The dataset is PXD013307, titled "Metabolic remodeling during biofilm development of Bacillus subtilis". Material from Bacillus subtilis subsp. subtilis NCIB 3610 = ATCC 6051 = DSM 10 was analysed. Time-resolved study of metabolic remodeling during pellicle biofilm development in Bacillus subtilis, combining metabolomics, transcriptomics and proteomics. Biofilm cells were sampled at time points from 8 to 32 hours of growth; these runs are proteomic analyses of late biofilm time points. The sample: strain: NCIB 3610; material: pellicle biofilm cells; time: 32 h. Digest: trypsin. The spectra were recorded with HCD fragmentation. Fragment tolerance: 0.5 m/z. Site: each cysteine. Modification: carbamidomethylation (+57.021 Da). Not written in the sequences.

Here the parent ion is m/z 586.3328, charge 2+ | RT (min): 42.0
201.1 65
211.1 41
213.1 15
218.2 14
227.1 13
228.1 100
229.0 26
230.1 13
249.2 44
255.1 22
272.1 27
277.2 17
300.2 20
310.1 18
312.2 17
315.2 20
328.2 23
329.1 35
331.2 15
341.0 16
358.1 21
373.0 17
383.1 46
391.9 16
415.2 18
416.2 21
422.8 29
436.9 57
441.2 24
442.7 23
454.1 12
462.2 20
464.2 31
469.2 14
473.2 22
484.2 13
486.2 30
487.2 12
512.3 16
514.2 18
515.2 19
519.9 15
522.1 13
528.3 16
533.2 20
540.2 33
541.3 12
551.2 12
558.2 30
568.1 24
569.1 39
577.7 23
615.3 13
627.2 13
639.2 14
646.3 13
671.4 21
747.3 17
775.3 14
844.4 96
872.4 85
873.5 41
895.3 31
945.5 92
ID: SLVPDDLVVSK
Confidence in the match: highly likely, 95%
Chemical formula: C52H90N12O18
Theoretical neutral mass: 1170.6496 Da
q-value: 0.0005
Protein: SPbeta prophage-derived probable integrase/recombinase YopP (yopP, O34336)
Observed mass: 1170.651 Da
Residues the ladder does not order: S1-L2, L7-K11
Assignments: 775.3 = y7 | 872.4 = y8 | 436.9 = y8^2+ | 201.1 = b2 | 300.2 = b3 | 512.3 = b5 | 627.2 = b6 | 315.2 = y3-H2O | 415.2 = y4-NH3 | 272.1 = a3 | 873.5 = y8 isotope